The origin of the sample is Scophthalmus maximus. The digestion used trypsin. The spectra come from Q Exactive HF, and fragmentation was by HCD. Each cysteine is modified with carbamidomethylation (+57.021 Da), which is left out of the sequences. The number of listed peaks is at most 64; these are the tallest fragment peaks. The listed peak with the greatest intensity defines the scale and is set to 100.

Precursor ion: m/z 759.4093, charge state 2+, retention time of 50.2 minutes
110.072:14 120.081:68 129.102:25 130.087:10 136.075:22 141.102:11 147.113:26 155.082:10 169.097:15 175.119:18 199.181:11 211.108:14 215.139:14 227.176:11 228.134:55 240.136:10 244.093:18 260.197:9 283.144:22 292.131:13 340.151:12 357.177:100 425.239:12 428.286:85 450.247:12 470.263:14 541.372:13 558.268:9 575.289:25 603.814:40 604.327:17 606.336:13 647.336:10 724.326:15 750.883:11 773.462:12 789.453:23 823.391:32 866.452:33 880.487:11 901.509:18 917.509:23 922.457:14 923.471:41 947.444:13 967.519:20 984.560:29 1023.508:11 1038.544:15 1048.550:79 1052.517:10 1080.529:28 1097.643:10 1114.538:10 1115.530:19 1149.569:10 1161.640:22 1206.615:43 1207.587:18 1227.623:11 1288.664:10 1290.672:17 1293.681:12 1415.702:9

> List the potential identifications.
1. LNEIMQTM[Oxidation]LPALK (90%)
2. LNEIM[Oxidation]QTMLPALK (5%)
The site of the modification is ambiguous.

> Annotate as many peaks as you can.
147.11 → y1
260.20 → y2
428.29 → y4
541.37 → y5
789.45 → y7
917.51 → y8
1048.55 → y9
1161.64 → y10
1290.67 → y11
228.13 → b2
357.18 → b3
470.26 → b4
129.10 → y1-H2O
130.09 → y1-NH3
984.56 → y9-CH4SO
1097.64 → y10-CH4SO
211.11 → b2-NH3
340.15 → b3-NH3
750.88 → parent-NH3^2+
Probable co-eluting peptide: FYGPEGPYGVFAGR, charge 2, m/z 758.87; its peaks: y1 175.12, y4 450.25, y6 606.34, y8 866.45, y9 923.47, y10 1052.52, y11 1149.57